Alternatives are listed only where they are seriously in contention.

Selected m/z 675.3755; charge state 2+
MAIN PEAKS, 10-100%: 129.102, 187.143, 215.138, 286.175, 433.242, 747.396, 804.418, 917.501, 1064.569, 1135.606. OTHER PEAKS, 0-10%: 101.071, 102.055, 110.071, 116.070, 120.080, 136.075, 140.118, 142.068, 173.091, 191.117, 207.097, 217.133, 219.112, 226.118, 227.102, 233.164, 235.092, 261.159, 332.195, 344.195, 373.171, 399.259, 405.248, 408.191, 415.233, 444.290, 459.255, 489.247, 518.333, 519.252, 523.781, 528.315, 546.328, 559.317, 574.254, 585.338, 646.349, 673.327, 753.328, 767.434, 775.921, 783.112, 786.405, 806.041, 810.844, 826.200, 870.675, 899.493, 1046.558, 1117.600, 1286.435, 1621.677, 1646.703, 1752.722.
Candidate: TIAFLGTSDGRVL
Conf.: 99%
Molecular formula: C60H100N16O19; Theoretical neutral mass: 1348.7351 Da; Precursor error: +1.0 ppm; Share of listed intensity explained: 83%; Bonds covered: 8 of 12; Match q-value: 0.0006; Source protein: Plexin-B2 (PLXNB2, G3X755); Stretches of unproven order: T1-I2, G10-L13
Marked peaks: 120.08 is immonium F | 187.14 is a2 | 191.12 is internal-AF-CO | 215.14 is b2 | 219.11 is internal-AF | 233.16 is internal-FL-CO | 261.16 is internal-FL | 286.18 is b3 | 332.20 is internal-IAF | 405.25 is a4 | 415.23 is b4-H2O | 433.24 is b4 | 444.29 is y4 | 459.26 is y9++ | 518.33 is a5 | 523.78 is y10-H2O++ | 528.32 is b5-H2O | 546.33 is b5 | 559.32 is y5 | 585.34 is b6-H2O | 646.35 is y6 | 747.40 is y7 | 786.41 is y8-H2O | 804.42 is y8 | 899.49 is y9-H2O | 917.50 is y9 | 1046.56 is y10-H2O | 1064.57 is y10 | 1117.60 is y11-H2O | 1135.61 is y11

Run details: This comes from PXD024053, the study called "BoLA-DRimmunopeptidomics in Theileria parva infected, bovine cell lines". In terms of species, the sample is from Bos taurus. Immunopeptidomics of Theileria parva-infected bovine lymphocyte cell lines with defined BoLA genotypes, to identify parasite peptides presented by BoLA-I and BoLA-DR as candidate T-cell antigens. These runs hold BoLA-DR (ILA-21) eluted peptides from individual cell lines, split into pooled odd and even HPLC fractions. Digestion enzyme: none used.